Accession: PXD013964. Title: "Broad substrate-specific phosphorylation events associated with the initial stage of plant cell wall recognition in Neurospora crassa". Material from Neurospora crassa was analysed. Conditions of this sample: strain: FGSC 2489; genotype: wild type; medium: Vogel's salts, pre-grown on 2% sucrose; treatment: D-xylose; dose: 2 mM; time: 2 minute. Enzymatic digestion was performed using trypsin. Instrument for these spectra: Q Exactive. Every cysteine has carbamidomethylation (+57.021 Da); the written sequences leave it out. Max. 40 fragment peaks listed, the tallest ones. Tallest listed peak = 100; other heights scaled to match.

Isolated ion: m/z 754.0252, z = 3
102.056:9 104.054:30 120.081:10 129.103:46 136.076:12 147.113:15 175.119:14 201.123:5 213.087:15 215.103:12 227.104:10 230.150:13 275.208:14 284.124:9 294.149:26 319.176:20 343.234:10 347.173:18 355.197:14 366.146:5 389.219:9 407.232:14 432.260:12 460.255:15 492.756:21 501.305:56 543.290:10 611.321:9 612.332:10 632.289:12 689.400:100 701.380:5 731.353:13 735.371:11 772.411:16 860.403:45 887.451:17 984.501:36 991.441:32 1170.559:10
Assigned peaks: imm E 102.056, imm M 104.054, y1-H2O 129.103, y1 147.113, int PD 213.087, int DV 215.103, int EP 227.104, y2 275.208, int DAP 284.124, int PEK 355.197, y9++ 492.756, y4 501.305, y5-H2O 612.332, b6 632.289, y6 701.380, b7 731.353, y7 772.411, b8 860.403, y8 887.451, y9 984.501, b9 991.441, y11 1170.559
Peptide call: KATSEDVEMVDAPDAAEPEKK
Confidence: high
Lower-ranked matches: nothing close
Elemental formula: C94H154N24O38S
Monoisotopic mass: 2259.0577 Da
Bond coverage: 12 of 20
From protein: Nucleolar protein 56 (NCU06943, Q7S0H3)
Residues: 492-512
Species: Neurospora crassa
Order not shown by the fragments: K1-D6, D11-A12, A16-E17, P18-E19